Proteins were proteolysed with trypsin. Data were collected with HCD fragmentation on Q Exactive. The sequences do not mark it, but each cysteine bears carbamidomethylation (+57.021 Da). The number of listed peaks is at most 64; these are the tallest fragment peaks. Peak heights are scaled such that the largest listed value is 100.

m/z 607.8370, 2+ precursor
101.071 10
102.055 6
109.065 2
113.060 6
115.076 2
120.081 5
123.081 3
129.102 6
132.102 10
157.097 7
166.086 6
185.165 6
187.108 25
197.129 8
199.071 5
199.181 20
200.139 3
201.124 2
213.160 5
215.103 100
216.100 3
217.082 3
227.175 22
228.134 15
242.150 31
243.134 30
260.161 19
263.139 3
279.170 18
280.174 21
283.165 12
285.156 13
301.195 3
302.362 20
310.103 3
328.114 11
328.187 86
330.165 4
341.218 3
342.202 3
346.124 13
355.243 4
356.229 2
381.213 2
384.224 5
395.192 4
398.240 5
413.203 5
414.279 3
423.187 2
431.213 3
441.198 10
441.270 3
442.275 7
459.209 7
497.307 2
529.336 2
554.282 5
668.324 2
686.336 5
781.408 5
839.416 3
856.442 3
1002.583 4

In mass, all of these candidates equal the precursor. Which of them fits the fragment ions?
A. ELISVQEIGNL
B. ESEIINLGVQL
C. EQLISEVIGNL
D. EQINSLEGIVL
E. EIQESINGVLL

B.

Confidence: high, 99%
Fragment annotation:
132.102 → y1
260.161 → y2
529.336 → y5
217.082 → b2
346.124 → b3
459.209 → b4
686.336 → b6
856.442 → b8
242.150 → y2-H2O
243.134 → y2-NH3
341.218 → y3-H2O
342.202 → y3-NH3
398.240 → y4-H2O
199.071 → b2-H2O
328.114 → b3-H2O
441.198 → b4-H2O
554.282 → b5-H2O
668.324 → b6-H2O
781.408 → b7-H2O
839.416 → b8-NH3
102.055 → a1
431.213 → a4
285.156 → NLG internal
330.165 → SEI internal
384.224 → NLGV internal
101.071 → imm(Q)